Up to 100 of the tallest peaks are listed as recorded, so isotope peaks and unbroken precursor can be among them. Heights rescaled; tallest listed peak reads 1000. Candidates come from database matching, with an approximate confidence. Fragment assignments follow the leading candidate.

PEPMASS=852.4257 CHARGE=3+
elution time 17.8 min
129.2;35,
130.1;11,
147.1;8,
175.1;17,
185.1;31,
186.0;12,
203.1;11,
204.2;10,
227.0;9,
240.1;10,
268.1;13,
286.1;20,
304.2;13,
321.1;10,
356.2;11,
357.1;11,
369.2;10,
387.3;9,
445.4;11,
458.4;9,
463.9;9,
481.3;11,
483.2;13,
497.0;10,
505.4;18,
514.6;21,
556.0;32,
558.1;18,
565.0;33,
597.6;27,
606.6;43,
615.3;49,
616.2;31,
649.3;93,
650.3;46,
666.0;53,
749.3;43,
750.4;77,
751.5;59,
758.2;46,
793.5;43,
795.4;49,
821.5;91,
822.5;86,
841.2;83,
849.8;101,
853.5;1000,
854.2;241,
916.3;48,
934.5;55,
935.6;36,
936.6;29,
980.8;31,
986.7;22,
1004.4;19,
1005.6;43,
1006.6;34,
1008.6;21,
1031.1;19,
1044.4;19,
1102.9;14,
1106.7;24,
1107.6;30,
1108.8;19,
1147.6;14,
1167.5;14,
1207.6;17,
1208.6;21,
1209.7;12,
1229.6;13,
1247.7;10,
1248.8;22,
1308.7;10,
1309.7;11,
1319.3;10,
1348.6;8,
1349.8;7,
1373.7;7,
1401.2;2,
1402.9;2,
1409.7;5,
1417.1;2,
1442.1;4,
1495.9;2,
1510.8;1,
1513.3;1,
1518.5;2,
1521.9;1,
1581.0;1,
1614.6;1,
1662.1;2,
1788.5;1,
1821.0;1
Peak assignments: y1 = 147.1, y3 = 321.1, y5 = 481.3, y7 = 649.3, y8 = 750.4, y9 = 821.5, y10 = 934.5, y11 = 1005.6, y12 = 1106.7, y13 = 1207.6, y14 = 1308.7, y15 = 1409.7, y16 = 1510.8, y21^2 = 1008.6, b3 = 356.2, b12 = 1247.7, b13 = 1348.6, y1-H2O = 129.2, y3-NH3 = 304.2, b12-H2O = 1229.6, b13-H2O^2 = 666.0, y7 iso1 = 650.3, y10 iso1 = 935.6, y11 iso1 = 1006.6, b13 iso1 = 1349.8
Best candidate: AQRPSTTTTTTTTTTALATPAGCSSK, 0.99
Modifications: none
Chemical formula: C103H179N31O42S
Error: +0.3 ppm
Explained intensity: 22%
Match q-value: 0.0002
Protein's organism: Mus musculus

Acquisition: This one is from Mus musculus. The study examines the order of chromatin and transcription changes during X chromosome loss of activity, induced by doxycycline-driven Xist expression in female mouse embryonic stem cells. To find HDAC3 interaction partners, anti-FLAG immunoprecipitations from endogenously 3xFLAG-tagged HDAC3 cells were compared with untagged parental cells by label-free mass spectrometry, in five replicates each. Experimental condition: strain: TX1072 female embryonic stem cell line or derived clone; material: embryonic stem cell nuclear extract; extract: anti-FLAG immunoprecipitation, on-bead digest. Digestion was done with trypsin. Setup: Orbitrap Fusion, HCD. Expect fragment mass errors of up to 0.5 m/z.